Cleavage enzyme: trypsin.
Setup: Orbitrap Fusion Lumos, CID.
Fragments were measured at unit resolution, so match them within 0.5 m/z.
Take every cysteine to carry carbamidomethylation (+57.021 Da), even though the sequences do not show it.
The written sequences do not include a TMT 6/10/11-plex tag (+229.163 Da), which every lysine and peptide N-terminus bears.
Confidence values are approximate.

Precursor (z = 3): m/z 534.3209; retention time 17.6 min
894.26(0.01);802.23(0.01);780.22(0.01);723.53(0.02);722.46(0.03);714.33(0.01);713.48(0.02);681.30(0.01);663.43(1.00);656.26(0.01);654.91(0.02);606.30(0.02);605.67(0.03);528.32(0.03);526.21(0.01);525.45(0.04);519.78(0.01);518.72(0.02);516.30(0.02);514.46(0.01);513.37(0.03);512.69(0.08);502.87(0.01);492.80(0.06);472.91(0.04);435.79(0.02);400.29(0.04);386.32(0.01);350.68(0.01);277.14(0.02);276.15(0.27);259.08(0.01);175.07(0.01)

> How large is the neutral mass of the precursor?
Result 1599.941 Da; calc: (m/z − 1.00728) × 3.

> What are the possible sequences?
KIVANPEDTR, 99%

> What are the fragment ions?
y2 (276.15) | b3(2+) (400.29) | b5(2+) (492.80) | b8(2+) (663.43) | p-18(3+) (528.32)

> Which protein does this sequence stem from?
Small ribosomal subunit protein uS15m (MRPS15, P82914), residues 114 to 123.

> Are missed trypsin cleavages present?
Missed sites: 1, after K1.

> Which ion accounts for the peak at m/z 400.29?
Identity of m/z 400.29: b3(2+) - the first 3 residues (KIV), charge 2+.